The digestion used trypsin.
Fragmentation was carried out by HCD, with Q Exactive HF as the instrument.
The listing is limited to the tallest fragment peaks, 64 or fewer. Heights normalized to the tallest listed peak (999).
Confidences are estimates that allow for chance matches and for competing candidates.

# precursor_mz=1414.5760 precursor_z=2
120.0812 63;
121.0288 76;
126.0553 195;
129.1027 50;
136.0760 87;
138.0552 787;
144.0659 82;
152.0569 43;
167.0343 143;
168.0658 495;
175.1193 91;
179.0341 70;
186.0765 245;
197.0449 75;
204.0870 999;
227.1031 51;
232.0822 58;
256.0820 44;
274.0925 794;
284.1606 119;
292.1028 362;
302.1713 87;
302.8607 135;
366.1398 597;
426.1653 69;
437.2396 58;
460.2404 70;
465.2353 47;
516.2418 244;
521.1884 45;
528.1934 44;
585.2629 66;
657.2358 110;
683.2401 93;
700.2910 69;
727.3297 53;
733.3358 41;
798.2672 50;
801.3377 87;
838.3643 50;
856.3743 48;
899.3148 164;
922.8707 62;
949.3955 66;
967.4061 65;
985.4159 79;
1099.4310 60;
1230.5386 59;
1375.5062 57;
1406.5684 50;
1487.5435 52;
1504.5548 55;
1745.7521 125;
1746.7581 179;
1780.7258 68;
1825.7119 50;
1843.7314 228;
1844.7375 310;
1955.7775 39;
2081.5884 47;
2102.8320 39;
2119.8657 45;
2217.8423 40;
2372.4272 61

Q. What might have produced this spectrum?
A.
1) TSLYFDEEPELEM[Oxidation]ESLTDS[Phospho]PEDR (firm)

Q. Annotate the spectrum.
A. 120.08 (immonium F), 136.08 (immonium Y), 175.12 (y1), 284.16 (b3-H2O), 302.17 (b3), 426.17 (int YFD), 437.24 (a4), 465.24 (b4), 516.24 (y4), 521.19 (int FDEE), 585.26 (y5-H3PO4), 683.24 (y5), 700.29 (y6-H3PO4), 727.33 (b6), 798.27 (y6), 801.34 (y7-H3PO4), 838.36 (b7-H2O), 856.37 (b7), 899.31 (y7), 967.41 (b8-H2O), 985.42 (b8), 1099.43 (y9), 1375.51 (y11), 1406.57 (y12-H3PO4), 1504.55 (y12), 1745.75 (y15-H3PO4), 1746.76 (y15-H3PO4 isotope), 1825.71 (y15-H2O), 1843.73 (y15), 1844.74 (y15 isotope)